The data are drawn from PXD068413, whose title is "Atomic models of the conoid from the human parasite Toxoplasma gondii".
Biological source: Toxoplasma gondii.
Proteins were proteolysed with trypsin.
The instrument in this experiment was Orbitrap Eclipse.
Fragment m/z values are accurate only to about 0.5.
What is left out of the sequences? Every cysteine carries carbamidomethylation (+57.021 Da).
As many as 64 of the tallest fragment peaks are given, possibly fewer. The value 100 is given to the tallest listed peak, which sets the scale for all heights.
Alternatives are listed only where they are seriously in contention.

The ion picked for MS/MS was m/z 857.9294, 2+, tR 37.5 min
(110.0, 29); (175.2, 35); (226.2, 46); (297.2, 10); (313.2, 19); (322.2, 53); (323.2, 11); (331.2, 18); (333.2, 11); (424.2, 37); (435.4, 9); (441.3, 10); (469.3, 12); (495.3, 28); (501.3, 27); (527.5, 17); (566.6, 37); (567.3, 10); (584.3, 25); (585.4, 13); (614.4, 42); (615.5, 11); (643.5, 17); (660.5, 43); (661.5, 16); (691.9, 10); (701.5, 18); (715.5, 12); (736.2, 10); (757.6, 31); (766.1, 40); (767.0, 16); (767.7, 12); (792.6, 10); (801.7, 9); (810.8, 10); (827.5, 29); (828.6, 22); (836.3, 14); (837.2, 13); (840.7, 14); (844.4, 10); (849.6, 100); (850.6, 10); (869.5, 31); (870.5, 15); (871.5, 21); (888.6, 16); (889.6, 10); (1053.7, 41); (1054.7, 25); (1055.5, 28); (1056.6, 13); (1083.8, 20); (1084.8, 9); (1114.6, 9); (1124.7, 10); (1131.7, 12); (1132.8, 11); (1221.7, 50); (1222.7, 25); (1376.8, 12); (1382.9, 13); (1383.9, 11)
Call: LAHFDQDIDTVERR, 0.99
Formula: C73H115N23O25
Calculated monoisotopic mass: 1713.8434 Da
Bonds covered: 9 of 13
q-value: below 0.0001
Source protein: ATPase, AAA family protein (TGME49_234420, A0A125YNK2)
Position in protein: 558-571
Species: Toxoplasma gondii
Identified fragments:
immonium H	110.0
y1	175.2
y2-H2O	313.2
b3	322.2
y2	331.2
a4	441.3
b4	469.3
y9(2+)	566.6
b5	584.3
b5+i	585.4
y5-NH3	643.5
y5	660.5
y5+i	661.5
y12(2+)	766.1
y13(2+)	801.7
b7	827.5
y7	888.6
y7+i	889.6
b9	1055.5
b9+i	1056.6
y9-NH3	1114.6
y9	1131.7
y9+i	1132.8